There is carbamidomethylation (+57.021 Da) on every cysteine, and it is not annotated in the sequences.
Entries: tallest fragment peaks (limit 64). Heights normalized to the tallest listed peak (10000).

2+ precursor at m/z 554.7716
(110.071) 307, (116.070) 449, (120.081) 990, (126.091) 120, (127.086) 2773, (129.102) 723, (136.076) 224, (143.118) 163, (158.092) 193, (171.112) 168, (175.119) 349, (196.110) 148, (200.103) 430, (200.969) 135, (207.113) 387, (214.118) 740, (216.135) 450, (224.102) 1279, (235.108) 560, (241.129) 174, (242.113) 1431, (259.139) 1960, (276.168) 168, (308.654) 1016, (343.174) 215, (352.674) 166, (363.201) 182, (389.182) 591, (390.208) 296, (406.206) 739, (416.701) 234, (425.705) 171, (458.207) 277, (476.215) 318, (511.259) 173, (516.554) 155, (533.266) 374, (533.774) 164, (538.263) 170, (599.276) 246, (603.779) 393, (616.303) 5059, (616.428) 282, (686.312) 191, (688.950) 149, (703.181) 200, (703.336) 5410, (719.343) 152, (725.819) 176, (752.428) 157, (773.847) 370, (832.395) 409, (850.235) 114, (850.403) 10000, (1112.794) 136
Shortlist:
1. SK(carb)FSPENTR	90%
Formula: C46H73N15O17
Calculated mass: 1107.5309 Da
Intensity explained: 73%
Precursor neutral mass: 1107.529 Da
Order taken from the database: P5-E6
Labelled peaks:
120.08: imm. F
158.09: y(1)-NH3
175.12: y(1)
207.11: internal FS-CO
235.11: internal FS
241.13: b(2)-H2O
242.11: b(2)-NH3
259.14: b(2)
276.17: y(2)
308.65: y(5)++
389.18: b(3)-NH3
390.21: y(3)
406.21: b(3)
416.70: y(7)-H2O++
425.71: y(7)++
476.22: b(4)-NH3
511.26: y(8)++
599.28: y(5)-NH3
616.30: y(5)
686.31: y(6)-NH3
703.34: y(6)
719.34: b(6)
832.40: y(7)-H2O
850.40: y(7)

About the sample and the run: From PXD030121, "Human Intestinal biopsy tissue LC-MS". The sample under study is from Homo sapiens. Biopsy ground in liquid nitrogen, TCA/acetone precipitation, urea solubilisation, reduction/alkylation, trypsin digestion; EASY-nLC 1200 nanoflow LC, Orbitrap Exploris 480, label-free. Recorded for this sample: material: colon biopsy tissue; clinical group: severe ulcerative colitis; treatment: none (no infliximab history). Proteins were subjected to digestion with trypsin. These are HCD spectra acquired on Orbitrap Exploris 480.